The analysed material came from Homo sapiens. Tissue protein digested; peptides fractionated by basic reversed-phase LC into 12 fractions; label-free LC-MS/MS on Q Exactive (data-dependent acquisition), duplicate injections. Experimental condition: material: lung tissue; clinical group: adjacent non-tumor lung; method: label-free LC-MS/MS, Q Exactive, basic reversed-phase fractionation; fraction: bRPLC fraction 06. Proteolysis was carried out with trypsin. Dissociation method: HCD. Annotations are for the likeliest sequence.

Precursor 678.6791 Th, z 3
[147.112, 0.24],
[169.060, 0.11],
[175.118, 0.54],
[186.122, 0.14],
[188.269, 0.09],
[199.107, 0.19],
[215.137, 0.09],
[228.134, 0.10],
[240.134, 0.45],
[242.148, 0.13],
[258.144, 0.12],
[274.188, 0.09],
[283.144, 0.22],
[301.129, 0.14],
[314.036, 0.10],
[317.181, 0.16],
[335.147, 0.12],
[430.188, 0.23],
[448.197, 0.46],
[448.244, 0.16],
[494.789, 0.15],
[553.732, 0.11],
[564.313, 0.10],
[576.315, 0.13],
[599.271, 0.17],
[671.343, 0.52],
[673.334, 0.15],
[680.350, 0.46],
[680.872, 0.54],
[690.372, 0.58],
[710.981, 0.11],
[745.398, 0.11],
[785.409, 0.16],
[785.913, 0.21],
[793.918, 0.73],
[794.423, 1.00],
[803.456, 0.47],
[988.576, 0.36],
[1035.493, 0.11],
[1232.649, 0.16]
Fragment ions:
m/z 175.118: y1 +R
m/z 335.147: y2 +C(cam)
m/z 690.372: y5 +NKL
m/z 803.456: y6 +L
m/z 988.576: y8 +GK
m/z 494.789: y8^2+
m/z 1232.649: y10 +ED
m/z 680.872: y11^2+ +K
m/z 745.398: y12^2+ +E
m/z 793.918: y13^2+ +P
m/z 448.197: b3 +FYH
m/z 673.334: y5-NH3
m/z 785.409: y13-NH3^2+
m/z 430.188: b3-H2O
m/z 283.144: a2
m/z 186.122: internal GK
m/z 228.134: internal LN
m/z 240.134: internal EK-H2O
m/z 258.144: internal EK
m/z 301.129: internal YH
m/z 599.271: internal PEKED
m/z 785.913: y13-NH3^2+ 13C
m/z 794.423: y13^2+ 13C
First choice: FYHPEKEDGKLNKLC(cam)R (prob. 99%)
Modified residues: carbamidomethylation on C15; Chemical formula: C90H140N26O26S; Theoretical neutral mass: 2033.0153 Da; Explained intensity: 72%; From protein: Complement C3 (C3, P01024); Species: Homo sapiens; Observed mass: 2033.015 Da